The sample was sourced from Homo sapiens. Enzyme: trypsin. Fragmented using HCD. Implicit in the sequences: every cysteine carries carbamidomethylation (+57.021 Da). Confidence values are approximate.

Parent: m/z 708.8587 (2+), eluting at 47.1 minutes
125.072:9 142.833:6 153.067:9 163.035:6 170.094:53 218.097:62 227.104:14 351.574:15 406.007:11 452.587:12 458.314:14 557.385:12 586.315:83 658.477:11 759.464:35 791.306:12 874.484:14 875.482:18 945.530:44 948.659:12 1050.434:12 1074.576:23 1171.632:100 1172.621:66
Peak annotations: y4 458.31, y5 557.39, y7 759.46, y8 874.48, y9 945.53, y10 1074.58, y11 1171.63, y11 2+ 586.32, a2 218.10, internal PQ[Deamidated] 227.10
Sequence: NMPQ[Deamidated]ADAMVLVAR
Reliability: 0.99
Runners-up: none in contention
Formula: C59H101N17O19S2
Precursor mass error: +9.0 ppm
Precursor neutral mass: 1415.703 Da